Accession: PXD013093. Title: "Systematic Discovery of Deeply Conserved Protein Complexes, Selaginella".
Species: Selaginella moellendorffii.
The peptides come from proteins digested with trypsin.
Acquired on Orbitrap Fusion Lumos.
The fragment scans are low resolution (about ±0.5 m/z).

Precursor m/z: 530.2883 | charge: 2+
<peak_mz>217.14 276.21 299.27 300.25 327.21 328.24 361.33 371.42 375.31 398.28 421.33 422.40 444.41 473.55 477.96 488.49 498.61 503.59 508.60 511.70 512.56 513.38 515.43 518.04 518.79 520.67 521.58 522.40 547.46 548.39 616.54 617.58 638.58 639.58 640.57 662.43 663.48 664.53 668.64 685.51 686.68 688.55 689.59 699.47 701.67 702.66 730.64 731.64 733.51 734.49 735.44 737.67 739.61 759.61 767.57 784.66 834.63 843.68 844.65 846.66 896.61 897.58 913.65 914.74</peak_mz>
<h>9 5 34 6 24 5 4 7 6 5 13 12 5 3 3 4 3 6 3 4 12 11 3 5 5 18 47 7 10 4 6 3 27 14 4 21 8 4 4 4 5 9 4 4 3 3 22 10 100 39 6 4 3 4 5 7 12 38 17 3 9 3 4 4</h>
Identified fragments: 276.21 is y2 +EK | 375.31 is y3 +V | 488.49 is y4 +L | 616.54 is y5 +Q | 730.64 is y6 +N | 843.68 is y7 +L | 217.14 is b2 +SE | 444.41 is b4 +LN | 685.51 is b6 +QL | 784.66 is b7 +V | 913.65 is b8 +E | 668.64 is b6-NH3 | 767.57 is b7-NH3 | 896.61 is b8-NH3 | 521.58 is p-H2O++ | 617.58 is y5 isotope | 731.64 is y6 isotope | 844.65 is y7 isotope | 897.58 is b8-NH3 isotope
Assignment: SELNQLVEK (confident)
Chemical formula: C45H78N12O17
Monoisotopic mass: 1058.5608 Da
Precursor error: +1.2 ppm
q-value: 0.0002
Order not shown by the fragments: S1-E2